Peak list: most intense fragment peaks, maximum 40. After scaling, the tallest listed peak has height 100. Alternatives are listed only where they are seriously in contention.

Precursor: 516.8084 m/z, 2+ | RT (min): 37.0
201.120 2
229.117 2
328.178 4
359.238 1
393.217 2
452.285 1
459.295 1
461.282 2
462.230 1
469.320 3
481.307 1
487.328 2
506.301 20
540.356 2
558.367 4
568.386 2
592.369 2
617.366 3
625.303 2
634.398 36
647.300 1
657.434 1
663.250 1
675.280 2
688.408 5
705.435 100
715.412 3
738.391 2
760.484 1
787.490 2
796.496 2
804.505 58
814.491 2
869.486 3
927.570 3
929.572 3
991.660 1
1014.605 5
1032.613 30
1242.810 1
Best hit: DLVAKLRAF (confidence 99%)
Theoretical neutral mass: 1031.6128 Da
Cleavages seen: 7 of 8
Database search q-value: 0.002
Protein: T-complex protein 1 subunit alpha (TCP1, P17987)
Position in protein: 462-470
Neutral mass: 1031.602 Da
What each peak is:
* 393.217 = y(3)
* 506.301 = y(4)
* 634.398 = y(5)
* 705.435 = y(6)
* 804.505 = y(7)
* 459.295 = y(8)^2
* 229.117 = b(2)
* 328.178 = b(3)
* 796.496 = b(7)
* 617.366 = y(5)-17
* 688.408 = y(6)-17
* 787.490 = y(7)-17
* 201.120 = a(2)
* 1032.613 = prec
* 469.320 = AKLR internal

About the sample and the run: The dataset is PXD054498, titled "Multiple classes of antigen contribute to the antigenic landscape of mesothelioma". Taxon: Homo sapiens. The sample: material: pleural effusion cells; clinical group: epithelioid malignant pleural mesothelioma; extract: HLA class I peptides (W6/32 immunoprecipitation). Enzyme field: none; sample not digested. MS used: Bruker Daltonics timsTOF series.